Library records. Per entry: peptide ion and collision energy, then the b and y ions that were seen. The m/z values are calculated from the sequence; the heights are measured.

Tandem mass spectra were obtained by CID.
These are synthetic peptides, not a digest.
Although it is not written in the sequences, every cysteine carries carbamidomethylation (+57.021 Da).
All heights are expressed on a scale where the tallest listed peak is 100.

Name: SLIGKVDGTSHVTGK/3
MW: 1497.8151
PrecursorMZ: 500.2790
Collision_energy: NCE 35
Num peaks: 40
147.113 1 y1+
153.095 1 y3++
201.123 9 b2+
204.134 1 y2+
250.166 1 b5++
271.158 2 y5++
305.182 3 y3+
314.207 3 b3+
314.674 3 y6++
357.213 1 b7++
365.198 1 y7++
371.229 1 b4+
393.709 13 y8++
404.250 3 y4+
436.248 1 b9++
451.222 1 y9++
479.764 1 b10++
499.324 1 b5+
500.757 1 y10++
541.309 2 y5+
548.293 3 b11++
564.804 2 y11++
593.315 22 y12++
597.828 1 b12++
598.392 2 b6+
628.341 3 y6+
649.857 100 y13++
676.862 2 b14++
706.399 1 y14++
713.419 7 b7+
729.389 1 y7+
770.441 1 b8+
786.410 3 y8+
871.488 1 b9+
901.437 3 y9+
958.520 1 b10+
1000.506 2 y10+
1095.579 1 b11+
1128.601 1 y11+
1194.648 1 b12+

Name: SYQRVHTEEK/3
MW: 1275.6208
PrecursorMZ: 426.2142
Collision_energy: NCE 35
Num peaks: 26
147.113 8 y1+
203.103 1 y3++
251.103 15 b2+
253.626 1 y4++
268.135 3 b4++
276.155 31 y2+
317.669 5 b5++
322.156 7 y5++
379.161 6 b3+
386.198 27 b6++
405.198 20 y3+
436.722 6 b7++
449.741 13 y7++
501.244 83 b8++
506.246 30 y4+
513.770 100 y8++
535.262 7 b4+
565.765 76 b9++
595.302 21 y9++
634.331 8 b5+
643.305 6 y5+
742.373 1 y6+
771.390 3 b6+
872.437 1 b7+
898.474 1 y7+
1001.480 1 b8+

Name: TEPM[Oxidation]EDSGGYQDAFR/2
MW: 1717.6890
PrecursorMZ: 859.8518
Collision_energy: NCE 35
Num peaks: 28
322.187 1 y2+
328.150 1 b3+
393.224 1 y3+
457.212 1 y8++
475.186 1 b4+
508.251 1 y4+
558.241 1 y10++
604.228 1 b5+
636.310 1 y5+
696.280 1 y12++
719.255 1 b6+
744.807 100 y13++
799.373 1 y6+
806.287 1 b7+
809.328 1 y14++
856.395 1 y7+
913.416 2 y8+
920.330 1 b9+
1000.448 3 y9+
1083.394 1 b10+
1115.475 2 y10+
1211.452 1 b11+
1244.518 1 y11+
1326.479 1 b12+
1391.553 1 y12+
1397.516 1 b13+
1488.606 1 y13+
1544.585 1 b14+

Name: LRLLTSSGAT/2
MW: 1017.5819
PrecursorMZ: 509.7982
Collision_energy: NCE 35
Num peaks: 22
191.103 3 y2+
248.124 3 y3+
270.192 9 b2+
299.208 1 b5++
335.156 4 y4+
342.724 1 b6++
383.277 2 b3+
386.240 3 b7++
414.751 7 b8++
422.188 10 y5+
450.269 100 b9++
453.256 1 y9++
496.361 31 b4+
523.236 21 y6+
597.408 17 b5+
636.320 2 y7+
684.440 13 b6+
749.404 17 y8+
771.472 32 b7+
828.494 17 b8+
899.531 65 b9+
905.505 1 y9+